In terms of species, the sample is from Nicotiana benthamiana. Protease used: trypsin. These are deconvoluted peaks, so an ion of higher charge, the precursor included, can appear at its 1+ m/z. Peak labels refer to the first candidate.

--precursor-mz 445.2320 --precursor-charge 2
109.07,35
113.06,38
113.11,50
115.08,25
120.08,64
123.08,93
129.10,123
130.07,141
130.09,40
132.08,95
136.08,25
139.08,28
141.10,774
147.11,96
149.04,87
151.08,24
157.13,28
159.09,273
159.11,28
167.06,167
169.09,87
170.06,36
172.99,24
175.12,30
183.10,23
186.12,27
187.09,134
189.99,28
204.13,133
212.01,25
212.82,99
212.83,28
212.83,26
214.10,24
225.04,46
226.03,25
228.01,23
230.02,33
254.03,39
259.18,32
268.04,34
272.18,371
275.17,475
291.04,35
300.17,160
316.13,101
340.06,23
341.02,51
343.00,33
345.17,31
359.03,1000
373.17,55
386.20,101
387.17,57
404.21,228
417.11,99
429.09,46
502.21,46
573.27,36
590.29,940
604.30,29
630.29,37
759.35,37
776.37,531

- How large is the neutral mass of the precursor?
  Computed: 888.449 Da. Method: (m/z − 1.00728) × 2.

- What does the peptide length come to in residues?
  7 residues long.

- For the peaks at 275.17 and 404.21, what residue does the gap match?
  They sit 129.04 apart, and that matches glutamate (E) (residue mass 129.04).

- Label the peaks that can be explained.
  147.11	y1
204.13	y2
275.17	y3
404.21	y4
590.29	y5
776.37	y6
300.17	b2
129.10	y1-18
130.09	y1-17
186.12	y2-18
386.20	y4-18
573.27	y5-17
759.35	y6-17
272.18	a2
316.13	internal-WE
345.17	internal-WW-28
373.17	internal-WW
387.17	internal-WEA
502.21	internal-WWE
159.09	immonium W

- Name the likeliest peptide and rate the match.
  IWWEAGK, 0.99

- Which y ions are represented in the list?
  y1, y2, y3, y4, y5 and y6.